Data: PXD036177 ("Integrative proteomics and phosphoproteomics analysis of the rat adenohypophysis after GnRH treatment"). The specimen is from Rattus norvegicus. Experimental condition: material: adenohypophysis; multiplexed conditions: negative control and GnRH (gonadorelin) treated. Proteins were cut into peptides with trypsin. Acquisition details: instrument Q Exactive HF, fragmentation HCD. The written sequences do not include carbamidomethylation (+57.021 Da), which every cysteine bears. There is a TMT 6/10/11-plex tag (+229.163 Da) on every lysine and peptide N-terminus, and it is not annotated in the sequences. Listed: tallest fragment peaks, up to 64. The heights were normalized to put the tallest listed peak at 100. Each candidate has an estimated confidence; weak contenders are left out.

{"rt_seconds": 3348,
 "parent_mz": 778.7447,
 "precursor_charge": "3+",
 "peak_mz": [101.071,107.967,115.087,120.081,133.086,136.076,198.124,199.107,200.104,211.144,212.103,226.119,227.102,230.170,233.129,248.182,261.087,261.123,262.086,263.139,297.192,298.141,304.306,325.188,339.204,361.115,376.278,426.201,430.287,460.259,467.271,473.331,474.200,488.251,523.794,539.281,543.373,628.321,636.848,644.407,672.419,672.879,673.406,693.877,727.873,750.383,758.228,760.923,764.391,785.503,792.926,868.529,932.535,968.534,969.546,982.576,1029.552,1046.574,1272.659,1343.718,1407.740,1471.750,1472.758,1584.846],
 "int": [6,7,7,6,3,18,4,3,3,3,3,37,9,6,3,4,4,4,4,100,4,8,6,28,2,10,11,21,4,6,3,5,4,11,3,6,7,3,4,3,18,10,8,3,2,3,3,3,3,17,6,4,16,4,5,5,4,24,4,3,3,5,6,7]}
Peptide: TVLELM[+15.9949]NPEAQLPQVYPF (confidence 0.99)
Modifications: oxidation on M6 | Intensity explained: 75% | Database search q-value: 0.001 | Protein: IQ motif containing GTPase activating protein 1 (Iqgap1, A0A8I6AJK7) | Position in protein: 526-543 | Taxon: Rattus norvegicus
Peak identities:
101.071 imm. Q
120.081 imm. F
136.076 imm. Y
198.124 internal-PQ-CO
199.107 internal-PE-CO
200.104 internal-AQ
211.144 internal-LP
212.103 internal-NP
226.119 internal-PQ
227.102 internal-PE
230.170 whole tag
233.129 internal-YP-CO
261.123 internal-YP
262.086 internal-M[+15.9949]N
263.139 y2
298.141 internal-PEA
325.188 internal-PQV
339.204 internal-QLP
426.201 y3
430.287 b2
488.251 internal-PQVY
539.281 internal-PEAQL
543.373 b3
672.419 b4
750.383 y6
785.503 b5
868.529 b6-CH4SO
932.535 b6
982.576 b7-CH4SO
1029.552 b7-NH3
1046.574 b7
1272.659 b9
1343.718 b10
1471.750 b11
1472.758 b11 isotope
1584.846 b12